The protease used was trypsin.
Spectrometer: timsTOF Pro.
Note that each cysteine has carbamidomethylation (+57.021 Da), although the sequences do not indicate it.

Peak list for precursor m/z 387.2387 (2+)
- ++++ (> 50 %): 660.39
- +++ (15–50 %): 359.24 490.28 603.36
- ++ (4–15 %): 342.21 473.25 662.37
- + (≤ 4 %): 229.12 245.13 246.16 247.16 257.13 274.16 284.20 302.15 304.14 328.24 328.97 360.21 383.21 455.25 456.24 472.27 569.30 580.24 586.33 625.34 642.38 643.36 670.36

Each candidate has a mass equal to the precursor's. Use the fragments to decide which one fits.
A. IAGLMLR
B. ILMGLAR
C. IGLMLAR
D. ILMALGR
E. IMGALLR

The peptide is IGLMLAR (C). In terms of matched b and y ions, the counts are 1 for A, 4 for B, 6 for C, 2 for D and 3 for E.

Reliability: very high
Identified fragments:
ion	m/z
y6	660.39
y4	490.28
y5	603.36
y3	359.24
y3-NH3	342.21
y4-NH3	473.25
internal-LM	245.13
internal-GLM	302.15
y6-NH3	643.36
b3	284.20
y2	246.16
y5-NH3	586.33
y4-H2O	472.27